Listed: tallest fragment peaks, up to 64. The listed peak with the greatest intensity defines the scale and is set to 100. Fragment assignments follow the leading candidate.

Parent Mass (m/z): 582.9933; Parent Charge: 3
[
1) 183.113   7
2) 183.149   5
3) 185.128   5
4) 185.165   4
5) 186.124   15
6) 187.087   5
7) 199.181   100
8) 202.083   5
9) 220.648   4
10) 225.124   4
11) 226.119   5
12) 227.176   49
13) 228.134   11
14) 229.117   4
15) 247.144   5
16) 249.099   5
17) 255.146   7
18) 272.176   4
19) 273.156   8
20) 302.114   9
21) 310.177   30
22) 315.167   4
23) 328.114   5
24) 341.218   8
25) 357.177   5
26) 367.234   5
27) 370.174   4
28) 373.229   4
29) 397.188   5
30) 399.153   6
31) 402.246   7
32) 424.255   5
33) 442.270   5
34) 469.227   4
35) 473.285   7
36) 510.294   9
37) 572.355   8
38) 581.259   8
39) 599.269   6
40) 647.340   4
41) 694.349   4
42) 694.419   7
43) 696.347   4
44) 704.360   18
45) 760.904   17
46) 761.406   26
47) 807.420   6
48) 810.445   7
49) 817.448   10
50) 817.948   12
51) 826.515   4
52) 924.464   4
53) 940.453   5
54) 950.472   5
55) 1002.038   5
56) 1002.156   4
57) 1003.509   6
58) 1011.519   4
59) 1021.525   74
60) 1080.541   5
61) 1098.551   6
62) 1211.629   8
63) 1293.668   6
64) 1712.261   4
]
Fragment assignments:
185.128,int(AL)
186.124,int(GK)
199.181,a(2)
202.083,int(NS)
227.176,b(2)
228.134,int(LN)
255.146,int(SGK-H2O)
273.156,int(SGK)
310.177,y(2)
315.167,int(LNS)
328.114,int(PDD)
341.218,int(LLN)
399.153,int(PDDA)
510.294,y(4)
599.269,int(PDDALS)
647.340,y(12)++
694.419,y(6)
704.360,y(13)++
760.904,y(14)++
761.406,y(14)++ M+1
817.448,y(15)++
817.948,y(15)++ M+1
924.464,y(8)
1003.509,y(9)-H2O
1021.525,y(9)
1293.668,y(12)
Potential peptides: {"ILLNSGKPDDALSIYK": 0.99}
Elemental formula: C79H131N19O25 | Precursor error: +1.0 ppm | Protein: Uncharacterized protein (CT1812, Q8KBH5) | Observed mass: 1745.958 Da

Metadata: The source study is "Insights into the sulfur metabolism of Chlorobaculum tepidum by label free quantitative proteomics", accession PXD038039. The sample under study is from Chlorobaculum tepidum TLS. Conditions of this sample: material: whole cell lysate; time: 40 hours post incubation. Proteins were cut into peptides with trypsin. The technique used to fragment the peptides was HCD.